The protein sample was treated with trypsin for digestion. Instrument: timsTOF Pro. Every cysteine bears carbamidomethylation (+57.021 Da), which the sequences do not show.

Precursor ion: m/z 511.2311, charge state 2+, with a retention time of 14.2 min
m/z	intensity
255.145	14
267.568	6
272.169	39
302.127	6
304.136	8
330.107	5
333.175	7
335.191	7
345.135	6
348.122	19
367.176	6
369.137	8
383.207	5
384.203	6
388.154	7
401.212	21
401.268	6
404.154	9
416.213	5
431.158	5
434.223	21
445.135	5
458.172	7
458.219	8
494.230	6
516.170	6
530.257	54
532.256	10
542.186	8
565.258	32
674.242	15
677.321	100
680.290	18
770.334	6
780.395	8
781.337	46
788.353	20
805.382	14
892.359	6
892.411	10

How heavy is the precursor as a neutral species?
The expression (m/z − 1.00728) × 2 evaluates to 1020.448 Da.

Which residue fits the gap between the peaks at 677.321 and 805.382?
Subtraction gives 128.061, which matches the residue mass of glutamine (Q) (128.059).

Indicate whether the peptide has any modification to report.
No modification to report.

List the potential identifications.
ESQFEEPR
Chance of being right: 0.99
Runners-up: nothing close

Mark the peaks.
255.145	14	y_2-NH3
267.568	6	?
272.169	39	y_2
302.127	6	?
304.136	8	?
330.107	5	?
333.175	7	?
335.191	7	?
345.135	6	b_3
348.122	19	?
367.176	6	?
369.137	8	?
383.207	5	y_3-H2O
384.203	6	?
388.154	7	?
401.212	21	y_3
401.268	6	?
404.154	9	?
416.213	5	?
431.158	5	?
434.223	21	?
445.135	5	?
458.172	7	?
458.219	8	?
494.230	6	?
516.170	6	?
530.257	54	y_4
532.256	10	?
542.186	8	?
565.258	32	?
674.242	15	?
677.321	100	y_5
680.290	18	?
770.334	6	?
780.395	8	?
781.337	46	?
788.353	20	y_6-NH3
805.382	14	y_6
892.359	6	?
892.411	10	y_7

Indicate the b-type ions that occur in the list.
b3.

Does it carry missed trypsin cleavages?
Zero.